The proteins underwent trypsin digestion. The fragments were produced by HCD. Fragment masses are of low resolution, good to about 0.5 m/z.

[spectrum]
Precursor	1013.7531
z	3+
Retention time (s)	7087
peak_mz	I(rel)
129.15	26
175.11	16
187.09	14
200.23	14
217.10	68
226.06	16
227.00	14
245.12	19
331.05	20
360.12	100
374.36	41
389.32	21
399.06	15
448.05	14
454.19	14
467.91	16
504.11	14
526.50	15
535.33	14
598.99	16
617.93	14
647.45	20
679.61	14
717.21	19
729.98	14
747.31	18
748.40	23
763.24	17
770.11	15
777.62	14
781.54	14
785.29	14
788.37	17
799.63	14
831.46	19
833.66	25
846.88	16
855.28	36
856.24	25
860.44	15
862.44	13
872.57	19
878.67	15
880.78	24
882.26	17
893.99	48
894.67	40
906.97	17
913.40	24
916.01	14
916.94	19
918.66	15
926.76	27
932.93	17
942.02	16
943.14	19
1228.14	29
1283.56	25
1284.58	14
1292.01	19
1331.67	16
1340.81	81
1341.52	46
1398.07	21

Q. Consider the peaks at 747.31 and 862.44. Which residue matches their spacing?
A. They sit 115.13 apart, and that matches aspartate (D) (residue mass 115.03).

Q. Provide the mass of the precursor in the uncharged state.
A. The value is 3038.237 Da, the product of (m/z − 1.00728) and 3.

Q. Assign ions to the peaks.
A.
- 175.11: y1
- 217.10: a2
- 245.12: b2
- 360.12: b3
- 374.36: y6++
- 747.31: y6
- 748.40: b6
- 862.44: y7
- 878.67: y14++
- 893.99: b14-H2O++ or y21+++
- 943.14: y15++
- 1228.14: y19++
- 1292.01: y20++
- 1340.81: y21++
- 1398.07: y22++

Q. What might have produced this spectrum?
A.
* PFDPQYYEDEFEDEEMLDEEGRTR: secure